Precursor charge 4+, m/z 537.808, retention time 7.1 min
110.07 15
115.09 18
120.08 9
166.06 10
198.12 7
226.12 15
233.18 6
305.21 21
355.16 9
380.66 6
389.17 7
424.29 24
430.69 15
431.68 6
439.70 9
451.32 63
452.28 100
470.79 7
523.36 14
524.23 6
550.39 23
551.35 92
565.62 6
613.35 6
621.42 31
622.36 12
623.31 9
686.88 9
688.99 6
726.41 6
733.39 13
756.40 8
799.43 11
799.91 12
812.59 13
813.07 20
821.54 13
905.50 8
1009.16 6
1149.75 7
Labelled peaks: {"y(1)": 451.32, "y(2)": 550.39, "y(3)": 621.42, "y(5)": 821.54, "y(9)^2+": 622.36, "y(10)^2+": 686.88, "y(12)^2+": 799.43, "b(1)": 452.28, "b(2)": 551.35, "b(5)": 905.50, "b(12)^2+": 799.91, "y(6)-H2O^2+": 470.79, "y(9)-H2O^2+": 613.35, "a(1)": 424.29, "a(2)": 523.36, "PQ-CO internal": 198.12, "PQ internal": 226.12, "PQE internal": 355.16, "immonium H": 110.07, "immonium F": 120.08, "cleaved tag": 305.21}
Peptide call: [TMTpro]-FVPQEMGPHTVAVK[TMTpro]
Match probability: 0.99
Lower-ranked matches: nothing close
PTMs: a TMTpro tag on the N-terminus and a TMTpro tag on K14
Elemental formula: C86[13C]14H160N20[15N]4O25S
Explained intensity: 74%
Order not shown by the fragments: P3-Q4, M6-H9, T10-V11

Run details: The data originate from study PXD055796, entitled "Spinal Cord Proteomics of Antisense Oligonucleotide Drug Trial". Taxonomy: Homo sapiens. Sample conditions: run type: fraction series; material: spinal cord tissue; extract: high-pH reversed-phase peptide fraction; fraction: 23. The digest was prepared with trypsin. The instrument was Orbitrap Astral, and the fragmentation method was HCD.